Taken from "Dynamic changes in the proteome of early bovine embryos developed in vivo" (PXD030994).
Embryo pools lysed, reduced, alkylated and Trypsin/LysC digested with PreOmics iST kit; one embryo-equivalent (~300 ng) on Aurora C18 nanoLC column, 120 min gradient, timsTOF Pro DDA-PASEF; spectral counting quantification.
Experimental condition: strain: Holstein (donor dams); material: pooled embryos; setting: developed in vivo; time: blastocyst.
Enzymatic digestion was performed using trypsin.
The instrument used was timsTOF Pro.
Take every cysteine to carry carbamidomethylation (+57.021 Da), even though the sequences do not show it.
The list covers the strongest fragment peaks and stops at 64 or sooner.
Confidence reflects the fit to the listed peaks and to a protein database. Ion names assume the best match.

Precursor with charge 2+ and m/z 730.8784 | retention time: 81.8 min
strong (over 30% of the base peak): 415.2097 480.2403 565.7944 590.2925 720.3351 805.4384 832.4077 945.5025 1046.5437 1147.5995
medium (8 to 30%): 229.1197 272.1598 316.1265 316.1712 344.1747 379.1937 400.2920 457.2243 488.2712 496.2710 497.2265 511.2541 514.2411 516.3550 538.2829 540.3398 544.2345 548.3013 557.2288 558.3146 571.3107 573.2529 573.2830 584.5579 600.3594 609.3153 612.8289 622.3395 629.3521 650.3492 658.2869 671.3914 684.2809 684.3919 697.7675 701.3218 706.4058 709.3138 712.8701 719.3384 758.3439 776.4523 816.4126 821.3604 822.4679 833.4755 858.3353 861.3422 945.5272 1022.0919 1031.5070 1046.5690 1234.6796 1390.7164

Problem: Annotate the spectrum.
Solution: 832.4077 y6 | 1046.5437 y8 | 590.2925 y4 | 565.7944 y9-NH3++ | 945.5025 y7 | 1147.5995 y9 | 701.3218 y5-H2O | 719.3384 y5 | 629.3521 b6 | 622.3395 y10-NH3++

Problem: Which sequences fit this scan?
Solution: {"AELTTLLEQWEK": "99%"}

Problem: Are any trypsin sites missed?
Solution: No missed sites.

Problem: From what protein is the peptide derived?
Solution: DDB1- and CUL4-associated factor 1 (DCAF1, A0A3Q1LW88), residues 12 to 23.

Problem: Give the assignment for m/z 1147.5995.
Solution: The ion at m/z 1147.5995 is y9, corresponding to the last 9 residues (TTLLEQWEK), charge 1+.